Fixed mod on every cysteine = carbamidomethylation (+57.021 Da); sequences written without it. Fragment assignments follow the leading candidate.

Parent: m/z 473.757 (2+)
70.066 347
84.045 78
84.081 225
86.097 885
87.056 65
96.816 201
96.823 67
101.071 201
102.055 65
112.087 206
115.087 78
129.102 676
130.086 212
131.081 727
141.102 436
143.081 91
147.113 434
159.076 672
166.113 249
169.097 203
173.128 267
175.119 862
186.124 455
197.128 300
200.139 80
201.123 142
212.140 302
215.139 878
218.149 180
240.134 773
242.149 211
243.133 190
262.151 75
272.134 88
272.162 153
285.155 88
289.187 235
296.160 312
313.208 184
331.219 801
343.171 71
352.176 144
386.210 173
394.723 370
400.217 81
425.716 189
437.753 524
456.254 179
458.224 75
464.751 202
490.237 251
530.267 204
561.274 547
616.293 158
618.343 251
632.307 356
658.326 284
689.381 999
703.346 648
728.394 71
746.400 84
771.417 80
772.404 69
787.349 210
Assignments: y1 +R at 175.119, y2 +R at 331.219, y6++ at 394.723, b2 +SA at 159.076, b3 +L at 272.162, b4 +Q at 400.217, b6 +TD at 616.293, b7 +R at 772.404, y2-H2O at 313.208, y4-NH3 at 530.267, y5-NH3 at 658.326, y6-NH3 at 771.417, y6-NH3++ at 386.210, a2 at 131.081, parent-H2O++ at 464.751, LQTD internal at 458.224, imm. Q-NH3 at 84.045, imm. L/I at 86.097, imm. Q at 101.071, imm. R-NH3 at 112.087
Ranking:
1. SALQTDRR | 98%
Elemental formula: C37H67N15O14
Explained intensity: 34%
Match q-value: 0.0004
Order not fixed by the main ion series: S1-A2, T5-D6

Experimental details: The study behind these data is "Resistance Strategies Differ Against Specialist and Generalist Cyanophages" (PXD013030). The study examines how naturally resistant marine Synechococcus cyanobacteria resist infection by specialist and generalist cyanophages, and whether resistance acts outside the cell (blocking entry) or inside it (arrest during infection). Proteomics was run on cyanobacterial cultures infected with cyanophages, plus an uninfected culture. Sample details: organism: Synechococcus; treatment: uninfected. Digestion: trypsin. Acquisition: HCD on Q Exactive.